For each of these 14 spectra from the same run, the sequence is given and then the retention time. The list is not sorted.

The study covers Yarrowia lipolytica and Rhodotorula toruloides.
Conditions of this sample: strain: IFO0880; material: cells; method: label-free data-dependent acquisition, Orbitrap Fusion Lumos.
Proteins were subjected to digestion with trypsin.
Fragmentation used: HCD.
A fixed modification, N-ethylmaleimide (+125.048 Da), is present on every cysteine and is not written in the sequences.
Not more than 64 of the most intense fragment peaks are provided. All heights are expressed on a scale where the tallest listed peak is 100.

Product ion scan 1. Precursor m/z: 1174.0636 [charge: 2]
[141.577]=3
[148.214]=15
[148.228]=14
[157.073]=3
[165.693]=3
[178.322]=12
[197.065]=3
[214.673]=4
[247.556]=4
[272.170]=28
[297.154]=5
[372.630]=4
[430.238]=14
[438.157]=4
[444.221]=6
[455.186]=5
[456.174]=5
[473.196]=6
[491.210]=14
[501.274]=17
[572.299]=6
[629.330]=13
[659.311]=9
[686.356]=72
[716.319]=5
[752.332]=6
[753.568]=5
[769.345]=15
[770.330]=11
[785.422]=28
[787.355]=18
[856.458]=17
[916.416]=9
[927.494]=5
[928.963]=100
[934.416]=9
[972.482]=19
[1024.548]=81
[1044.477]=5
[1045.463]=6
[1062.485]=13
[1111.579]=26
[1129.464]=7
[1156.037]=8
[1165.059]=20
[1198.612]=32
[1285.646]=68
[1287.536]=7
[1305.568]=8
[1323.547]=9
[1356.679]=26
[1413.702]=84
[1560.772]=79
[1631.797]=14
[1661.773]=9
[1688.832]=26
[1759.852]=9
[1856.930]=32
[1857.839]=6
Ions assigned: {"272.170": "y(2)", "430.238": "y(4)", "501.274": "y(5)", "629.330": "y(7)", "686.356": "y(8)", "785.422": "y(9)", "856.458": "y(10)", "927.494": "y(11)", "1024.548": "y(12)", "1111.579": "y(13)", "1198.612": "y(14)", "1285.646": "y(15)", "1356.679": "y(16)", "1413.702": "y(17)", "1560.772": "y(18)", "1631.797": "y(19)", "1688.832": "y(20)", "1759.852": "y(21)", "1856.930": "y(22)", "928.963": "y(22)²⁺", "972.482": "y(23)²⁺", "491.210": "b(5)", "716.319": "b(8)", "787.355": "b(9)", "934.416": "b(10)", "1062.485": "b(12)", "1661.773": "b(19)", "473.196": "b(5)-H2O", "769.345": "b(9)-H2O", "770.330": "b(9)-NH3", "916.416": "b(10)-H2O", "1044.477": "b(12)-H2O", "1045.463": "b(12)-NH3", "1305.568": "b(15)-H2O", "1165.059": "precursor-H2O²⁺", "297.154": "int PAGA", "444.221": "int PAGAF"}
Ranking: {"STTNSPAGAFGASSSPAAVGGAAGTPR": 0.99}
tR = 48.2 min

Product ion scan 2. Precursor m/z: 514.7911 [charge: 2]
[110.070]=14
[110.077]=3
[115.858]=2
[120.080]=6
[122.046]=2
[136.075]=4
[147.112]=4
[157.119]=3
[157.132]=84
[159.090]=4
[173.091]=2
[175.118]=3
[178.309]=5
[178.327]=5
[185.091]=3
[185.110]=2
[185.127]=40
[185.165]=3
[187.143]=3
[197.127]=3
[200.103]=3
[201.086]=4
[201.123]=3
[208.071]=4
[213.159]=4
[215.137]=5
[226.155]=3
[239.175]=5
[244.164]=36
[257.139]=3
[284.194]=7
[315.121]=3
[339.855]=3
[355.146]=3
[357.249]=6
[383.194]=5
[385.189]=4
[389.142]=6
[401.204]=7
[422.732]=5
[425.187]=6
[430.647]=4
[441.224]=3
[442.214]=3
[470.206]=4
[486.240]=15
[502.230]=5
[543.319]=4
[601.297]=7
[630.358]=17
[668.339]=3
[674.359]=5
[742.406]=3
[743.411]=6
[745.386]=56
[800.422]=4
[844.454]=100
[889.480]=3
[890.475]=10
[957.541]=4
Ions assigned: {"147.112": "y(1)", "244.164": "y(2)", "357.249": "y(3)", "543.319": "y(4)", "630.358": "y(5)", "745.386": "y(6)", "844.454": "y(7)", "422.732": "y(7)²⁺", "957.541": "y(8)", "185.127": "b(2)", "284.194": "b(3)", "226.155": "y(2)-H2O", "157.132": "a(2)", "185.165": "int LV-CO", "213.159": "int LV", "389.142": "int DSW", "502.230": "int DSWL", "159.090": "immonium W"}
Ranking: {"ALVDSWLPK": 0.99}
tR = 69.2 min

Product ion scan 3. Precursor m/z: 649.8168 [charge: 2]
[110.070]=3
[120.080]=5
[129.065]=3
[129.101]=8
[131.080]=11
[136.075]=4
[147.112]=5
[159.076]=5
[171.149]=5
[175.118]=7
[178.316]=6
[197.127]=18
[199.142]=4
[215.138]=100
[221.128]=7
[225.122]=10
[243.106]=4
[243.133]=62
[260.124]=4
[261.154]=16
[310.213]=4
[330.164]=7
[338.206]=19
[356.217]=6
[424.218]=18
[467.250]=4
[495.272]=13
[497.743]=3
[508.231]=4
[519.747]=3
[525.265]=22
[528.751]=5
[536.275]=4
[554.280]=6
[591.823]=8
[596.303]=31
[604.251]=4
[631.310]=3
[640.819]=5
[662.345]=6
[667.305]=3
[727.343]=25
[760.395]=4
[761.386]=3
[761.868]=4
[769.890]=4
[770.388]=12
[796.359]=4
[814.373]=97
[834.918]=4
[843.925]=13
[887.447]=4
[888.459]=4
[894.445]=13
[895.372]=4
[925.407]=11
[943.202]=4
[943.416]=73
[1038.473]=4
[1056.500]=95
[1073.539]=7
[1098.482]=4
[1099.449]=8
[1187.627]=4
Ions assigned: {"147.112": "y(1)", "261.154": "y(2)", "424.218": "y(3)", "525.265": "y(4)", "596.303": "y(5)", "727.343": "y(6)", "814.373": "y(7)", "943.416": "y(8)", "1056.500": "y(9)", "528.751": "y(9)²⁺", "243.133": "b(2)", "356.217": "b(3)", "1038.473": "b(9)", "129.101": "y(1)-H2O", "796.359": "y(7)-H2O", "925.407": "y(8)-H2O", "519.747": "y(9)-H2O²⁺", "225.122": "b(2)-H2O", "338.206": "b(3)-H2O", "467.250": "b(4)-H2O", "554.280": "b(5)-H2O", "215.138": "a(2)", "330.164": "int LES", "136.075": "immonium Y"}
Ranking: {"EILESMATYNK": 0.99}
tR = 49.9 min

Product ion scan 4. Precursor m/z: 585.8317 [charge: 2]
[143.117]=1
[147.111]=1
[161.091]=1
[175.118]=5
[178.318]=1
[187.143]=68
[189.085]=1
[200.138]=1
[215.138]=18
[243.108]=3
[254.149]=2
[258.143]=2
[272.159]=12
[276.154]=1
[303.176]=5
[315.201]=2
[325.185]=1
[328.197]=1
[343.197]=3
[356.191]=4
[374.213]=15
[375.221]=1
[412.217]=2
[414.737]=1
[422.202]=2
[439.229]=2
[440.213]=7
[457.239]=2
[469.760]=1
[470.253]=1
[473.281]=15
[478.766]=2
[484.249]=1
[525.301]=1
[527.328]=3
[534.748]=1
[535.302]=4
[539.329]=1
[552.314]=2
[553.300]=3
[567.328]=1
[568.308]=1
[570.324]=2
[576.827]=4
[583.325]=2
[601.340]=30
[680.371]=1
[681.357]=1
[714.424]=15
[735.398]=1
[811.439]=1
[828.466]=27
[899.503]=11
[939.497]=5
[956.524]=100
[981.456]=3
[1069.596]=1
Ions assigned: {"175.118": "y(1)", "303.176": "y(2)", "374.213": "y(3)", "473.281": "y(4)", "601.340": "y(5)", "714.424": "y(6)", "828.466": "y(7)", "414.737": "y(7)²⁺", "899.503": "y(8)", "956.524": "y(9)", "478.766": "y(9)²⁺", "535.302": "y(10)²⁺", "215.138": "b(2)", "272.159": "b(3)", "343.197": "b(4)", "457.239": "b(5)", "570.324": "b(6)", "811.439": "y(7)-NH3", "939.497": "y(9)-NH3", "470.253": "y(9)-NH3²⁺", "254.149": "b(3)-H2O", "325.185": "b(4)-H2O", "439.229": "b(5)-H2O", "440.213": "b(5)-NH3", "552.314": "b(6)-H2O", "553.300": "b(6)-NH3", "680.371": "b(7)-H2O", "681.357": "b(7)-NH3", "187.143": "a(2)", "315.201": "a(4)", "576.827": "precursor-H2O²⁺", "243.108": "int GAN", "356.191": "int NLQ"}
Ranking: {"TLGANLQVAQR": 0.98}
tR = 41.7 min

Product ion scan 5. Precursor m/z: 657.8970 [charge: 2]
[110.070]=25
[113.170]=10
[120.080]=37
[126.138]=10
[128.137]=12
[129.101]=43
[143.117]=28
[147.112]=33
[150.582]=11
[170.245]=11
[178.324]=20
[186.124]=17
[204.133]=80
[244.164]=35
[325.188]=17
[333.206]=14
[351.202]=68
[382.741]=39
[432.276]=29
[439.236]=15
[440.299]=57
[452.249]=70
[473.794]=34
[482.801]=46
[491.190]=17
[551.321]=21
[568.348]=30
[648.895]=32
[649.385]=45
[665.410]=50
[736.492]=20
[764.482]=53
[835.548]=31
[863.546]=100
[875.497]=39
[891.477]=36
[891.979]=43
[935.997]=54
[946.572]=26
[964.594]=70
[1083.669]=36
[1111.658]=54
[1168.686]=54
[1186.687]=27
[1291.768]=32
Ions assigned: {"147.112": "y(1)", "204.133": "y(2)", "351.202": "y(3)", "452.249": "y(4)", "551.321": "y(5)", "875.497": "y(8)", "440.299": "b(4)", "665.410": "b(6)", "333.206": "b(6)²⁺", "764.482": "b(7)", "382.741": "b(7)²⁺", "863.546": "b(8)", "432.276": "b(8)²⁺", "964.594": "b(9)", "482.801": "b(9)²⁺", "1111.658": "b(10)", "1168.686": "b(11)", "129.101": "y(1)-H2O", "186.124": "y(2)-H2O", "946.572": "b(9)-H2O", "473.794": "b(9)-H2O²⁺", "835.548": "a(8)", "1083.669": "a(10)", "648.895": "precursor-H2O²⁺", "649.385": "precursor-NH3²⁺", "325.188": "int VPQ", "120.080": "immonium F"}
Ranking: {"RLAVPQVVTFGK": 0.99}
tR = 59.6 min

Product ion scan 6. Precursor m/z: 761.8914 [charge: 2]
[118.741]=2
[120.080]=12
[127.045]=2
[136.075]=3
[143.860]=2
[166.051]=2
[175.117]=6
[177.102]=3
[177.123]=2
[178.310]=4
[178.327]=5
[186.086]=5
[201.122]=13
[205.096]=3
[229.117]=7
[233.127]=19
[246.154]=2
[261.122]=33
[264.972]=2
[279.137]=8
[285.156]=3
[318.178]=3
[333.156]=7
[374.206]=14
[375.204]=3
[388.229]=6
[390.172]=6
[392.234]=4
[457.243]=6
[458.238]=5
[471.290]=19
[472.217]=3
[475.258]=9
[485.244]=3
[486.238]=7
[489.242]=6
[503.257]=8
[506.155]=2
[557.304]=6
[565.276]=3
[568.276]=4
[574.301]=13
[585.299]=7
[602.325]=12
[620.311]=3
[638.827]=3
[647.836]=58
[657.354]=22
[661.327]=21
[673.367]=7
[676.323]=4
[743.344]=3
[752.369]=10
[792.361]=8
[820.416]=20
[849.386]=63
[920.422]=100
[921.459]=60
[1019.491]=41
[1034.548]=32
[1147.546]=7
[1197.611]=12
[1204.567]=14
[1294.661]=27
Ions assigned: {"471.290": "y(4)", "657.354": "y(6)", "820.416": "y(7)", "921.459": "y(8)", "1034.548": "y(9)", "1197.611": "y(10)", "1294.661": "y(11)", "647.836": "y(11)²⁺", "229.117": "b(2)", "638.827": "y(11)-H2O²⁺", "201.122": "a(2)", "374.206": "int PYI", "136.075": "immonium Y"}
Ranking: {"VEPYITYGEPNLK": 0.99}
tR = 56.5 min

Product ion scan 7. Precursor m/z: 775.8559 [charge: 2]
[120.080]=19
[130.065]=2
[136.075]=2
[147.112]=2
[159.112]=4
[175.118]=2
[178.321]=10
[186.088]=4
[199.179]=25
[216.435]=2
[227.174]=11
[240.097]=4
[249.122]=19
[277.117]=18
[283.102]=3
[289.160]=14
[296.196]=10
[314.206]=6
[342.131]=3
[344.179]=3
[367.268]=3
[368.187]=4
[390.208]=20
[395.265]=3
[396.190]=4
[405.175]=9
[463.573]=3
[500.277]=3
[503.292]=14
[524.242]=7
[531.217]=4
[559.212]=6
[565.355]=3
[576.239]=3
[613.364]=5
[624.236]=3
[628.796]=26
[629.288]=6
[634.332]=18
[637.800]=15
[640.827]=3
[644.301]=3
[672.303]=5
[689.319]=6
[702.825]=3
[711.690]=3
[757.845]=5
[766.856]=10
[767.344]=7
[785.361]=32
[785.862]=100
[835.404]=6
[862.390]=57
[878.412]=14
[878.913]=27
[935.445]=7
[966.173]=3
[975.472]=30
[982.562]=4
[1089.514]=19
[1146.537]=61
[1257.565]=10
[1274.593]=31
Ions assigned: {"175.118": "y(1)", "289.160": "y(3)", "390.208": "y(4)", "503.292": "y(5)", "634.332": "y(6)", "862.390": "y(7)", "975.472": "y(8)", "1089.514": "y(9)", "1146.537": "y(10)", "1274.593": "y(11)", "637.800": "y(11)²⁺", "277.117": "b(2)", "405.175": "b(3)", "576.239": "b(5)", "689.319": "b(6)", "1257.565": "y(11)-NH3", "628.796": "y(11)-H2O²⁺", "629.288": "y(11)-NH3²⁺", "559.212": "b(5)-NH3", "672.303": "b(6)-NH3", "249.122": "a(2)", "766.856": "precursor-H2O²⁺", "767.344": "precursor-NH3²⁺", "186.088": "int QG", "120.080": "immonium F"}
Ranking: {"FEQGNLCMLTGGR": 0.99}
tR = 68.3 min

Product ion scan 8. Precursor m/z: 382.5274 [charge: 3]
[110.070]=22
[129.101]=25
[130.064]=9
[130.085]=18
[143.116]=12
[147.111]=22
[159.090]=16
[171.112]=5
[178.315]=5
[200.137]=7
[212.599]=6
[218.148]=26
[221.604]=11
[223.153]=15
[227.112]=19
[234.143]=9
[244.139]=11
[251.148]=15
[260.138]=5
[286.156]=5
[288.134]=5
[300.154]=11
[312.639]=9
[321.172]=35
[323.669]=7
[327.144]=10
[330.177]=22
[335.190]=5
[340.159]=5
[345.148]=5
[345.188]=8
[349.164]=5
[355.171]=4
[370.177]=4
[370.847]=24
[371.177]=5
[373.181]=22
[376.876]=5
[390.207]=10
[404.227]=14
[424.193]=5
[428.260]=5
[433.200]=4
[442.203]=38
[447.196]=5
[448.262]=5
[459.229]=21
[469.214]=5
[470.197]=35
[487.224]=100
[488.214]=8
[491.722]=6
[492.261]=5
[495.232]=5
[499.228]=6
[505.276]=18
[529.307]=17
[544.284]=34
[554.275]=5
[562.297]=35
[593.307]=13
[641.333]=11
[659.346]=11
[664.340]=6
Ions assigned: {"147.111": "y(1)", "218.148": "y(2)", "404.227": "y(3)", "505.276": "y(4)", "562.297": "y(5)", "659.346": "y(6)", "330.177": "y(6)²⁺", "244.139": "b(2)", "373.181": "b(3)", "487.224": "b(4)", "129.101": "y(1)-H2O", "130.085": "y(1)-NH3", "200.137": "y(2)-H2O", "544.284": "y(5)-H2O", "641.333": "y(6)-H2O", "321.172": "y(6)-H2O²⁺", "227.112": "b(2)-NH3", "355.171": "b(3)-H2O", "469.214": "b(4)-H2O", "470.197": "b(4)-NH3", "312.639": "b(6)-NH3²⁺", "491.722": "b(9)-NH3²⁺", "345.188": "a(3)", "459.229": "a(4)", "260.138": "int TW-CO", "288.134": "int TW", "442.203": "int PGTW", "159.090": "immonium W"}
Ranking: {"SRENPGTWAK": 0.99}
tR = 19.5 min

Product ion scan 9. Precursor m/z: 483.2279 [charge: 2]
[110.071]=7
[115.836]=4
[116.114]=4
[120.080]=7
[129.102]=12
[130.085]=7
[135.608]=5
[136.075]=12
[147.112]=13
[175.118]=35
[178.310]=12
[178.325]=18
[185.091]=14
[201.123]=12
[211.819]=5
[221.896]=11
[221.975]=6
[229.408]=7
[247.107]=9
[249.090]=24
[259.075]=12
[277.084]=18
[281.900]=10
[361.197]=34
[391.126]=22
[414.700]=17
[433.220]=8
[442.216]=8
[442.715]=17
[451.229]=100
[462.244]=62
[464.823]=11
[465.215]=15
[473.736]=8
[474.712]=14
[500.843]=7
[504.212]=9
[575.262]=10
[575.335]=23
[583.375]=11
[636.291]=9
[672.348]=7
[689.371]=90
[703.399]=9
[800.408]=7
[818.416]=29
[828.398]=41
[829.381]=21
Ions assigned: {"175.118": "y(1)", "361.197": "y(2)", "462.244": "y(3)", "575.335": "y(4)", "689.371": "y(5)", "818.416": "y(6)", "277.084": "b(2)", "391.126": "b(3)", "504.212": "b(4)", "672.348": "y(5)-NH3", "800.408": "y(6)-H2O", "259.075": "b(2)-H2O", "249.090": "a(2)", "451.229": "precursor-CH4SO²⁺", "474.712": "precursor-NH3²⁺"}
Ranking: {"M[+15.9949]ENLTWR": 0.99}
tR = 37.1 min

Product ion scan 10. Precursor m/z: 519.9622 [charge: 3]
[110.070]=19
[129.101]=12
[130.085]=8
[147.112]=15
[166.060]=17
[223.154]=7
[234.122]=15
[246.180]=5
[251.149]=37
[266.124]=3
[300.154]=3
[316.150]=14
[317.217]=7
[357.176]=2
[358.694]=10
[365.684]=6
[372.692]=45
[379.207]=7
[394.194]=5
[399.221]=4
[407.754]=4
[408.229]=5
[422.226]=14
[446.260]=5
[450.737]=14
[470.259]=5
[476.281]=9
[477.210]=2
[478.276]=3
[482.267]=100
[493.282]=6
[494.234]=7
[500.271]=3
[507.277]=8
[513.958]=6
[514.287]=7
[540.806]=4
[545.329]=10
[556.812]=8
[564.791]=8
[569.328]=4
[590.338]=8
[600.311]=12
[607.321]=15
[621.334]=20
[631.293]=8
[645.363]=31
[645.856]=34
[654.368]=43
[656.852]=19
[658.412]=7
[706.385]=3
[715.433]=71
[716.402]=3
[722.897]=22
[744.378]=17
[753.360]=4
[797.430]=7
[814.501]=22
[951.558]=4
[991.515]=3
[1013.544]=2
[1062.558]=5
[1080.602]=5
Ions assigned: {"147.112": "y(1)", "246.180": "y(2)", "317.217": "y(3)", "446.260": "y(4)", "545.329": "y(5)", "658.412": "y(6)", "715.433": "y(7)", "814.501": "y(8)", "407.754": "y(8)²⁺", "951.558": "y(9)", "476.281": "y(9)²⁺", "1080.602": "y(10)", "540.806": "y(10)²⁺", "590.338": "y(11)²⁺", "654.368": "y(12)²⁺", "722.897": "y(13)²⁺", "482.267": "y(13)³⁺", "251.149": "b(2)", "379.207": "b(3)", "478.276": "b(4)", "607.321": "b(5)", "744.378": "b(6)", "372.692": "b(6)²⁺", "422.226": "b(7)²⁺", "450.737": "b(8)²⁺", "1013.544": "b(9)", "507.277": "b(9)²⁺", "556.812": "b(10)²⁺", "621.334": "b(11)²⁺", "656.852": "b(12)²⁺", "706.385": "b(13)²⁺", "129.101": "y(1)-H2O", "130.085": "y(1)-NH3", "645.363": "y(12)-H2O²⁺", "645.856": "y(12)-NH3²⁺", "223.154": "a(2)", "513.958": "precursor-H2O³⁺", "514.287": "precursor-NH3³⁺", "266.124": "int HQ", "300.154": "int VEA", "357.176": "int QVE", "399.221": "int GIVE", "494.234": "int HQVE", "110.070": "immonium H"}
Ranking: {"IHQVEHVGIVEAVK": 0.99}
tR = 37.4 min

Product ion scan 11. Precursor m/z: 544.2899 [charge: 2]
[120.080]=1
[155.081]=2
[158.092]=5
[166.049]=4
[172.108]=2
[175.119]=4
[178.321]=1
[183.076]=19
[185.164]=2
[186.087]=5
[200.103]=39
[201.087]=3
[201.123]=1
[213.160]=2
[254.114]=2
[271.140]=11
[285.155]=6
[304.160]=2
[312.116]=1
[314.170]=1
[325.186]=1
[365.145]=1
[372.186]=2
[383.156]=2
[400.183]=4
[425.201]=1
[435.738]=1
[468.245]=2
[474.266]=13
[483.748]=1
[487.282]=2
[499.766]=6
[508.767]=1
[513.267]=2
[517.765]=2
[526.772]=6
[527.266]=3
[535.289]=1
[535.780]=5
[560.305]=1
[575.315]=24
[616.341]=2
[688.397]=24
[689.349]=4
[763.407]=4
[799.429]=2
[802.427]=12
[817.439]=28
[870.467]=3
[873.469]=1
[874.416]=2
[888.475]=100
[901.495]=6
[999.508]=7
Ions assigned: {"175.119": "y(1)", "304.160": "y(2)", "474.266": "y(4)", "575.315": "y(5)", "688.397": "y(6)", "817.439": "y(7)", "888.475": "y(8)", "508.767": "y(9)²⁺", "200.103": "b(2)", "271.140": "b(3)", "400.183": "b(4)", "513.267": "b(5)", "158.092": "y(1)-NH3", "799.429": "y(7)-H2O", "870.467": "y(8)-H2O", "435.738": "y(8)-H2O²⁺", "999.508": "y(9)-NH3", "499.766": "y(9)-H2O²⁺", "183.076": "b(2)-NH3", "254.114": "b(3)-NH3", "383.156": "b(4)-NH3", "172.108": "a(2)", "372.186": "a(4)", "535.289": "precursor-H2O²⁺", "535.780": "precursor-NH3²⁺", "201.087": "int AE", "314.170": "int AEL"}
Ranking: {"AQAELTGLER": 0.99}
tR = 37.8 min

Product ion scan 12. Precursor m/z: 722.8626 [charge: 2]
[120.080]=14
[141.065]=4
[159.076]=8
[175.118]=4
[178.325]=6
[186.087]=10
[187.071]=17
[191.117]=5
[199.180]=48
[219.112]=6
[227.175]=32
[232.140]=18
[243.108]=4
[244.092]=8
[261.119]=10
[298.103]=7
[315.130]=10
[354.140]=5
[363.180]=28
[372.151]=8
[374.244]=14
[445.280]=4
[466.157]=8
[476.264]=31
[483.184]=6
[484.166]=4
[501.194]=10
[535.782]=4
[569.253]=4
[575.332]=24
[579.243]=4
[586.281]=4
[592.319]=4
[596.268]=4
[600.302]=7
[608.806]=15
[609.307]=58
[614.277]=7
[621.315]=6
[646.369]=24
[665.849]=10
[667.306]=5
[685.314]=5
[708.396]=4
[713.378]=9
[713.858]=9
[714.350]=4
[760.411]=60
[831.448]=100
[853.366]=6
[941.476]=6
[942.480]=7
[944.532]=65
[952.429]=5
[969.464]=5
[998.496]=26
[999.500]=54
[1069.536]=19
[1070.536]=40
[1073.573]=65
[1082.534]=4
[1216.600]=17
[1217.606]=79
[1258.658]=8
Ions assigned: {"175.118": "y(1)", "232.140": "y(2)", "363.180": "y(3)", "476.264": "y(4)", "575.332": "y(5)", "646.369": "y(6)", "760.411": "y(7)", "831.448": "y(8)", "944.532": "y(9)", "1073.573": "y(10)", "1258.658": "y(12)", "187.071": "b(2)", "244.092": "b(3)", "372.151": "b(4)", "501.194": "b(5)", "614.277": "b(6)", "685.314": "b(7)", "969.464": "b(10)", "592.319": "y(11)-H2O²⁺", "621.315": "y(12)-NH3²⁺", "354.140": "b(4)-H2O", "483.184": "b(5)-H2O", "484.166": "b(5)-NH3", "596.268": "b(6)-H2O", "667.306": "b(7)-H2O", "853.366": "b(9)-NH3", "952.429": "b(10)-NH3", "159.076": "a(2)", "586.281": "a(6)", "713.858": "precursor-H2O²⁺", "714.350": "precursor-NH3²⁺", "186.087": "int GQ", "315.130": "int EGQ"}
Ranking: {"GEGQELANAVIMGR": 0.99}
tR = 58.6 min

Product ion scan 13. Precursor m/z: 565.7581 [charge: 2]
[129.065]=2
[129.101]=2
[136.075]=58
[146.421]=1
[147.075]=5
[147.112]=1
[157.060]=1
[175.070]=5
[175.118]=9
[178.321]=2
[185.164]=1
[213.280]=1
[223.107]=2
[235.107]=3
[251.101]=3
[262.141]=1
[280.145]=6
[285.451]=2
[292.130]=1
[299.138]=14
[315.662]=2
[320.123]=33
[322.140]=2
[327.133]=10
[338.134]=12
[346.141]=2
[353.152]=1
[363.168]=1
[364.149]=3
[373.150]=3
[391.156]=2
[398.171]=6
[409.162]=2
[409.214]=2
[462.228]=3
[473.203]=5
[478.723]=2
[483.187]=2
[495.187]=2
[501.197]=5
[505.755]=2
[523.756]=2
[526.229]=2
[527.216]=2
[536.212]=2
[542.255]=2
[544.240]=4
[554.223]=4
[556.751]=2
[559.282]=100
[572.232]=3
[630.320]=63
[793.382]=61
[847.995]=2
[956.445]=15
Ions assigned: {"175.118": "y(1)", "462.228": "y(4)", "559.282": "y(5)", "280.145": "y(5)²⁺", "630.320": "y(6)", "315.662": "y(6)²⁺", "793.382": "y(7)", "956.445": "y(8)", "478.723": "y(8)²⁺", "175.070": "b(2)", "338.134": "b(3)", "501.197": "b(4)", "572.232": "b(5)", "542.255": "y(5)-NH3", "157.060": "b(2)-H2O", "320.123": "b(3)-H2O", "483.187": "b(4)-H2O", "554.223": "b(5)-H2O", "147.075": "a(2)", "473.203": "a(4)", "544.240": "a(5)", "556.751": "precursor-H2O²⁺", "223.107": "int SY-CO", "235.107": "int YA", "251.101": "int SY", "299.138": "int YY-CO", "327.133": "int YY", "398.171": "int YYA", "136.075": "immonium Y"}
Ranking: {"SSYYAPATDR": 0.99}
tR = 26.2 min

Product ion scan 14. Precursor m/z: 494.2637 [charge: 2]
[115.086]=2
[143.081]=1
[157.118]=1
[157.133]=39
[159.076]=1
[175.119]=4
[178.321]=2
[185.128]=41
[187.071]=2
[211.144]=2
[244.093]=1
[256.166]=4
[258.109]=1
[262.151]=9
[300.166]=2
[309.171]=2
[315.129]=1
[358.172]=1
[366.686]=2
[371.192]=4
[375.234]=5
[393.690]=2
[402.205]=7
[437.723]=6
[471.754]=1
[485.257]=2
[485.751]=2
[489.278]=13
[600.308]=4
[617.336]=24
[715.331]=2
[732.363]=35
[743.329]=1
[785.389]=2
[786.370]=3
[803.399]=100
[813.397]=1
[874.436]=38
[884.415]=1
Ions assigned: {"175.119": "y(1)", "262.151": "y(2)", "375.234": "y(3)", "489.278": "y(4)", "617.336": "y(5)", "309.171": "y(5)²⁺", "732.363": "y(6)", "366.686": "y(6)²⁺", "803.399": "y(7)", "402.205": "y(7)²⁺", "874.436": "y(8)", "437.723": "y(8)²⁺", "185.128": "b(2)", "256.166": "b(3)", "371.192": "b(4)", "600.308": "y(5)-NH3", "300.166": "y(5)-H2O²⁺", "715.331": "y(6)-NH3", "358.172": "y(6)-NH3²⁺", "785.389": "y(7)-H2O", "786.370": "y(7)-NH3", "393.690": "y(7)-NH3²⁺", "157.133": "a(2)", "485.257": "precursor-H2O²⁺", "485.751": "precursor-NH3²⁺", "115.086": "int AA-CO", "143.081": "int AA", "159.076": "int AD-CO", "187.071": "int AD", "244.093": "int DQ", "258.109": "int AAD", "315.129": "int ADQ"}
Ranking: {"LAADQNLSR": 0.99}
tR = 23.6 min